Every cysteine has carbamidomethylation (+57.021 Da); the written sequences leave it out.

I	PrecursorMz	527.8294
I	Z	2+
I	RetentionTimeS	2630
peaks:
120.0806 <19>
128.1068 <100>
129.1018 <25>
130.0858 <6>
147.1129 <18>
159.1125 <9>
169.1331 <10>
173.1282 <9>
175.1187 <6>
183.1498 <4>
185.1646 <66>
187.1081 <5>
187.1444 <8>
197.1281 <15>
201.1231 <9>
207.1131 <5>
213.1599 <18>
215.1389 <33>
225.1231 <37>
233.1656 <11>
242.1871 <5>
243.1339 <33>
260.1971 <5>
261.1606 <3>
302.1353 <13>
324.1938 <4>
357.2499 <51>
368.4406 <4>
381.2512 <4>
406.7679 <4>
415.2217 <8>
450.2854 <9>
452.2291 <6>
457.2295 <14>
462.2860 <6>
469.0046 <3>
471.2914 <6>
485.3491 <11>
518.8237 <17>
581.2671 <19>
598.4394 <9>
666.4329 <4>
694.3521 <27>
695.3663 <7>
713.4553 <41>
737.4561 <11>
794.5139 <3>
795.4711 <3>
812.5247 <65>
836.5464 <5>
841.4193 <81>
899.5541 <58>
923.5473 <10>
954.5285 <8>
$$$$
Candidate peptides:
#1 [+42.0106]-LSVDLKPLK - very high, 99%
Molecular formula: C49H87N11O14
Theoretical neutral mass: 1053.6434 Da
Bond coverage: 8 of 8
Source protein: Myosin-binding protein C, slow-type (MYBPC1, Q00872)
Order taken from the database: none
Labelled peaks:
  128.1068 a1
  129.1018 y1-H2O
  130.0858 y1-NH3
  147.1129 y1
  159.1125 int(SV-CO)
  187.1081 int(SV)
  215.1389 a2
  225.1231 b2-H2O
  242.1871 y2-H2O
  243.1339 b2
  260.1971 y2
  302.1353 int(SVD)
  324.1938 b3-H2O
  357.2499 y3
  406.7679 y7^2+
  415.2217 int(SVDL)
  450.2854 y8^2+
  457.2295 b4
  485.3491 y4
  518.8237 parent-H2O^2+
  713.4553 y6
  794.5139 y7-H2O
  812.5247 y7
  899.5541 y8

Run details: In terms of species, the sample is from Homo sapiens. Proteins were cut into peptides with trypsin. Fragmentation | HCD.